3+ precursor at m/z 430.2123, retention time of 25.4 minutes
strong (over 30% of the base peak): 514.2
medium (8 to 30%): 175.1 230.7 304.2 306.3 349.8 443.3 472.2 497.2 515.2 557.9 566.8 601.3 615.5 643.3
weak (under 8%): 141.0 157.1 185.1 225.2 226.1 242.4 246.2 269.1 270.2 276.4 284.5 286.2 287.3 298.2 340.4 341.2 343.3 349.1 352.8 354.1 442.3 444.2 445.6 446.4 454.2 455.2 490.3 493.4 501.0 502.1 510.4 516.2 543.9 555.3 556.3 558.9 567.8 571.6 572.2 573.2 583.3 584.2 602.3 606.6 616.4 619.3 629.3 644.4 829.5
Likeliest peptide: RIEDEGERER
Posterior probability: 99%
Modifications: none
Molecular formula: C50H85N19O21
Theoretical neutral mass: 1287.6167 Da
Explained intensity: 55%
Bond coverage: 7 of 9
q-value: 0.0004
Taxon: Bdellovibrio bacteriovorus
Stretches of unproven order: E3-D4, G6-E7
Peak labels: 175.1 y1 | 304.2 y2 | 230.7 y3++ | 566.8 y9++ | 270.2 b2 | 514.2 b4 | 643.3 b5 | 829.5 b7 | 157.1 y1-H2O | 443.3 y3-NH3 | 572.2 y4-NH3 | 497.2 b4-NH3 | 557.9 b9++ or y9-H2O++ | 515.2 b4 iso1 | 644.4 b5 iso1

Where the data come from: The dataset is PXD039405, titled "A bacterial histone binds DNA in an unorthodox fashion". Sample details: organism: Bdellovibrio bacteriovorus; material: cells; extract: sucrose gradient top fraction (soluble cytosolic proteins); method: LTQ Orbitrap Velos, CID, 120 min stepped gradient. The protein sample was treated with trypsin for digestion. Precursor fragmentation: CID. Low-resolution MS/MS; allow 0.5 m/z on fragment masses.